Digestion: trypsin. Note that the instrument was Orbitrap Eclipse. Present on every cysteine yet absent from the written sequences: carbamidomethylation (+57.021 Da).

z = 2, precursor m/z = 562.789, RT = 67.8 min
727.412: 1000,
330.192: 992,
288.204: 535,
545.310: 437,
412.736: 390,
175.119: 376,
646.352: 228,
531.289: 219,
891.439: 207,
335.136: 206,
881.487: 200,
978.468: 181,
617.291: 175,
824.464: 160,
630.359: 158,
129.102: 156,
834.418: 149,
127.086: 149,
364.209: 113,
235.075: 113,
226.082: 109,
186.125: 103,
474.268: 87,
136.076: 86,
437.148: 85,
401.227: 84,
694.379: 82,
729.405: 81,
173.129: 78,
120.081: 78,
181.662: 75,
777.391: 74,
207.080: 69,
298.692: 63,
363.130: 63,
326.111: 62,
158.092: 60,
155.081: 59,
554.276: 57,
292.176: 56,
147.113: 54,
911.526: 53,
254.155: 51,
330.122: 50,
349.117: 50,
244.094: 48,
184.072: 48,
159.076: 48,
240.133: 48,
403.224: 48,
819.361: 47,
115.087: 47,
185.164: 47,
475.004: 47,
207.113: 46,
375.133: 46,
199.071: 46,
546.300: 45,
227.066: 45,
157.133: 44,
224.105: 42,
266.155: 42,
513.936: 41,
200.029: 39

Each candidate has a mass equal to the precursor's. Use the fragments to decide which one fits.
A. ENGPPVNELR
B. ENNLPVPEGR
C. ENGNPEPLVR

It's A: ENGPPVNELR. Matched b and y ions by option: 10 for A, 3 for B and 5 for C.

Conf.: 0.99
Peak annotations: y1 (175.119), y2 (288.204), y4 (531.289), y5 (630.359), y6 (727.412), y6++ (364.209), y7 (824.464), y7++ (412.736), y8 (881.487), b2 (244.094), y1-NH3 (158.092), b2-H2O (226.082), b2-NH3 (227.066), b8-H2O (819.361), precursor-NH3++ (554.276), internal GP-CO (127.086), internal GP (155.081)